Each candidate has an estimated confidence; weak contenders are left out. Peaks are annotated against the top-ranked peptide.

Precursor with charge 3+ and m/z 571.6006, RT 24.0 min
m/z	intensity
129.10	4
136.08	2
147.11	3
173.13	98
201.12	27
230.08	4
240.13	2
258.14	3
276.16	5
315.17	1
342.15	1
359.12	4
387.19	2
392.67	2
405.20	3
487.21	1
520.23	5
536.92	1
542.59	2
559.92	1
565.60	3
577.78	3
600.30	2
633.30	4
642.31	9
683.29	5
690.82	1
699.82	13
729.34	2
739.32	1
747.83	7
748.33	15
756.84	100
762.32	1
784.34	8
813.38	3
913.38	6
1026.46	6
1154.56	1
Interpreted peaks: y1 +K 147.11 | y2 +E 276.16 | y3 +E 405.20 | y4 +D 520.23 | y5 +Y 683.29 | y5++ 342.15 | y6 +T 784.34 | y6++ 392.67 | y7 +E 913.38 | y8 +L 1026.46 | y9 +K 1154.56 | y9++ 577.78 | y10++ +E 642.31 | y11++ +D 699.82 | y12++ +N 756.84 | y13++ +L 813.38 | y13+++ 542.59 | b2 +SL 201.12 | b3 +N 315.17 | y1-H2O 129.10 | y2-H2O 258.14 | y3-H2O 387.19 | y10-H2O++ 633.30 | y11-H2O++ 690.82 | y12-H2O++ 747.83 | y12-NH3++ 748.33 | a2 173.13 | p-H2O+++ 565.60 | internal-ND 230.08 | internal-NDE 359.12 | internal-NDEK 487.21 | imm. Y 136.08
Proposed sequence: SLNDEKLETYDEEK
Probability: 0.99
Molecular formula: C72H113N17O31 | Theoretical neutral mass: 1711.7788 Da | Precursor mass error: +0.7 ppm | Explained intensity: 97% | Cleavages seen: 13 of 13 | Observed mass: 1711.780 Da | Order taken from the database: none

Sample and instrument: Sample details: run type: standard. The data were collected using HCD fragmentation. Sample: chemically synthesised peptides.